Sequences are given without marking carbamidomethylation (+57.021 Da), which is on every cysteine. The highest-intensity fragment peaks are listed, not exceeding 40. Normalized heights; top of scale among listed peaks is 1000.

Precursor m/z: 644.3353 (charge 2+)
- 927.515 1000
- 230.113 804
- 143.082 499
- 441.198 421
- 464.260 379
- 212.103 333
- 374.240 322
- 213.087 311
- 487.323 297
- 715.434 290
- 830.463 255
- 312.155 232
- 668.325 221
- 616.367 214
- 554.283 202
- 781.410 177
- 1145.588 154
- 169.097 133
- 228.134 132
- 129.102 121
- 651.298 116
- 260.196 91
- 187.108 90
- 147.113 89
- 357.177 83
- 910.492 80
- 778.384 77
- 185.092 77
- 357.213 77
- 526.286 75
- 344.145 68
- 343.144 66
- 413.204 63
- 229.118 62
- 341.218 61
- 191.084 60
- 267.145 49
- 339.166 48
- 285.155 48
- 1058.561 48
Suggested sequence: (+43.01)-VSMPDVELNLK (secure)
Elemental formula: C55H94N14O19S
Backbone bonds with an ion: 10 of 10
From protein: Neuroblast differentiation-associated protein AHNAK (AHNAK, Q09666)
Residues: 3415-3425
Taxon: Homo sapiens
Annotation:
- 927.515 1000 y8
- 230.113 804 b2
- 143.082 499 b1
- 441.198 421 PDVE internal
- 464.260 379 y8++
- 212.103 333 b2-H2O
- 374.240 322 y3
- 213.087 311 PD internal
- 487.323 297 y4
- 715.434 290 y6
- 830.463 255 y7
- 312.155 232 PDV internal
- 668.325 221 PDVELN internal
- 616.367 214 y5
- 554.283 202 PDVEL internal
- 781.410 177 n/a
- 1145.588 154 y10
- 169.097 133 n/a
- 228.134 132 LN internal
- 129.102 121 y1-H2O
- 651.298 116 n/a
- 260.196 91 y2
- 187.108 90 n/a
- 147.113 89 y1
- 357.177 83 ELN internal
- 910.492 80 y8-NH3
- 778.384 77 n/a
- 185.092 77 PD-CO internal
- 357.213 77 y3-NH3
- 526.286 75 n/a
- 344.145 68 DVE internal
- 343.144 66 b3-H2O
- 413.204 63 n/a
- 229.118 62 VE internal
- 341.218 61 LNL internal
- 191.084 60 n/a
- 267.145 49 n/a
- 339.166 48 ELN-H2O internal
- 285.155 48 n/a
- 1058.561 48 y9

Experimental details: Species of origin: Homo sapiens. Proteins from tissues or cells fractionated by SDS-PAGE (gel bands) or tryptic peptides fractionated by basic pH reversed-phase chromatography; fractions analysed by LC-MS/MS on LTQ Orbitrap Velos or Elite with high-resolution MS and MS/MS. Sample conditions: clinical group: histologically normal; time: adult; material: monocytes; extract: basic reversed-phase peptide fractionation; method: basic reversed-phase fractionation, LTQ Orbitrap Elite; fraction: 12. Cleaved with trypsin. MS2 fragmentation method: HCD.